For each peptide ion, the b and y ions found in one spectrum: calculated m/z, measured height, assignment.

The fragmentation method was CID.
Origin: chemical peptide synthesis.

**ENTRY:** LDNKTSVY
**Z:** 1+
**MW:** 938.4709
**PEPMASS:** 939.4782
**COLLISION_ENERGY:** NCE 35
343.161: 1 b3+;
471.256: 8 b4+;
572.304: 13 b5+;
597.324: 3 y5+;
659.336: 11 b6+;
711.367: 24 y6+;
758.404: 100 b7+

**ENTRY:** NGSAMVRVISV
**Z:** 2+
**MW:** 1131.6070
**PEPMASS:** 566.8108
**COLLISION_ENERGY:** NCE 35
205.118: 25 y2+;
259.104: 3 b3+;
318.202: 4 y3+;
330.141: 3 b4+;
358.679: 3 b7++;
402.244: 3 y7++;
408.213: 9 b8++;
417.271: 4 y4+;
437.763: 4 y8++;
461.181: 11 b5+;
464.755: 17 b9++;
508.271: 100 b10++;
560.250: 3 b6+;
573.372: 9 y5+;
672.440: 11 y6+;
716.351: 4 b7+;
803.481: 12 y7+;
815.419: 12 b8+;
874.518: 13 y8+;
928.503: 61 b9+;
961.550: 3 y9+;
1015.535: 3 b10+

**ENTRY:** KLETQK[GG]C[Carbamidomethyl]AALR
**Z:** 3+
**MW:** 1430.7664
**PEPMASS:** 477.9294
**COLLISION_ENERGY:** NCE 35
175.119: 10 y1+;
215.642: 2 y4++;
242.186: 6 b2+;
288.203: 15 y2+;
295.658: 11 y5++;
300.671: 2 b5++;
359.240: 53 y3+;
371.229: 26 b3+;
421.740: 36 b6++;
430.277: 100 y4+;
480.756: 2 y7++;
501.755: 21 b7++;
531.280: 54 y8++;
537.274: 16 b8++;
572.793: 6 b9++;
590.308: 94 y5+;
595.801: 32 y9++;
600.335: 27 b5+;
629.335: 5 b10++;
652.343: 45 y10++;
832.446: 9 y6+;
842.473: 4 b6+

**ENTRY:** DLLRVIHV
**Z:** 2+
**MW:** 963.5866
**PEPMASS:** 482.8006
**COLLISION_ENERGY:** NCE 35
229.118: 2 b2+;
255.145: 19 y2+;
342.202: 3 b3+;
368.229: 3 y3+;
368.745: 4 y6++;
424.261: 100 b7++;
425.287: 28 y7++;
467.298: 2 y4+;
498.303: 3 b4+;
597.372: 7 b5+;
623.399: 4 y5+;
710.456: 67 b6+;
736.483: 5 y6+;
847.515: 5 b7+